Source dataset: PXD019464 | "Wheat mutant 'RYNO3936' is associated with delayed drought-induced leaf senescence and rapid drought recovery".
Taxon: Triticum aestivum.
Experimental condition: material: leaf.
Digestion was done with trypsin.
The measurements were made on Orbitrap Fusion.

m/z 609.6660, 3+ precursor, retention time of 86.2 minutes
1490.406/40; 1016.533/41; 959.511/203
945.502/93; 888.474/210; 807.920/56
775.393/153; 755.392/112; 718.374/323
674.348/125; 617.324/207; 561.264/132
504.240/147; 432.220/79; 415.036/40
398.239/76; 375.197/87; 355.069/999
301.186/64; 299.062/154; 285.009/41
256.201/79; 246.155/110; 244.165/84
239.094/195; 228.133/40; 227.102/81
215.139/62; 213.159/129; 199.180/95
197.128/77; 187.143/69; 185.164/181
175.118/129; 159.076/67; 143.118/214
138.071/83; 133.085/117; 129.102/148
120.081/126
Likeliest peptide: VLE[Carbamidomethyl]LGDAIAGLTLEEAR [speculative] or VLELGD[Carbamidomethyl]AIAGLTLEEAR [speculative]
Same sequence; the site is what is uncertain.
Annotated peaks, assuming the first: 175.12 y1, 246.16 y2, 375.20 y3, 504.24 y4, 617.32 y5, 718.37 y6, 888.47 y8, 959.51 y9, 807.92 y15++, 213.16 b2, 755.39 b7, 185.16 a2